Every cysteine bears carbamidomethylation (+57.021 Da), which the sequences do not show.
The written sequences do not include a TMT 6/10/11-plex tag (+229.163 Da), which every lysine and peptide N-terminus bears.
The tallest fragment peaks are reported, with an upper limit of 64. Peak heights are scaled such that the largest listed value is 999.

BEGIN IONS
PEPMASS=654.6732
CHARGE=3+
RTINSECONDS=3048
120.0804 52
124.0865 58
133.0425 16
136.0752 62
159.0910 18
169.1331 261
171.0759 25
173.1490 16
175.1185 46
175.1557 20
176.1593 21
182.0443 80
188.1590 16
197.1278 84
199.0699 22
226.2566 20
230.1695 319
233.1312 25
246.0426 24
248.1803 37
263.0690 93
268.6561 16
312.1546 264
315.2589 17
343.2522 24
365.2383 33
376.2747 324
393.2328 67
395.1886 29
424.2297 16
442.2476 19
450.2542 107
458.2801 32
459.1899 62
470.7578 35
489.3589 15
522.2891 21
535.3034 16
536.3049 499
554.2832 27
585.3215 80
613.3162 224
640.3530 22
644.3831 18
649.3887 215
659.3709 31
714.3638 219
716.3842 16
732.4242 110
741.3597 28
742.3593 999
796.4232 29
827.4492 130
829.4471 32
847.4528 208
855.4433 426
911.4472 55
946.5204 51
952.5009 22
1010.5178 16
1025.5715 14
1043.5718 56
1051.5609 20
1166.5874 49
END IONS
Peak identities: immonium C(cam) at 133.0425 | immonium Y at 136.0752 | int(PV-CO) at 169.1331 | int(PV) at 197.1278 | cleaved tag at 230.1695 | int(DM[Oxidation]) at 263.0690 | y2++ at 268.6561 | int(PVD) at 312.1546 | a1 at 365.2383 | y1 at 376.2747 | b1 at 393.2328 | b2 at 450.2542 | int(PVDM[Oxidation]) at 459.1899 | y7-CH4SO++ at 522.2891 | y2 at 536.3049 | y7++ at 554.2832 | a3 at 585.3215 | b3 at 613.3162 | y3 at 649.3887 | a4 at 714.3638 | y4-CH4SO at 732.4242 | b4 at 742.3593 | y4 at 796.4232 | a5 at 827.4492 | y5-CH4SO at 847.4528 | b5 at 855.4433 | y5 at 911.4472 | y6-CH4SO at 946.5204 | b6 at 952.5009 | y6 at 1010.5178 | y7-CH4SO at 1043.5718 | b7 at 1051.5609 | b8 at 1166.5874
Match: YGYEIPVDM[Oxidation]LCK
Confidence: secure, 99%
Chemical formula: C83[13C]8H142N16[15N]2O25S2
Mass error: -3.4 ppm
Intensity explained: 86%
Cleavages seen: 11 of 11
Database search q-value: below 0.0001
From protein: Proteasome subunit alpha type-6 (PSMA6, P60900)
Residues: 105-116
Observed mass: 1960.998 Da
Order not fixed by the main ion series: none

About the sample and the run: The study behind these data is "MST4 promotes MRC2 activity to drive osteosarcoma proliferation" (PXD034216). Taxonomy: Homo sapiens. Sample conditions: strain: SaOS-2; material: osteosarcoma cells; tmt mix: MST4 overexpression and empty vector control, three replicates each. Enzyme used for proteolysis: trypsin. Precursors were fragmented using HCD; instrument: Orbitrap Fusion.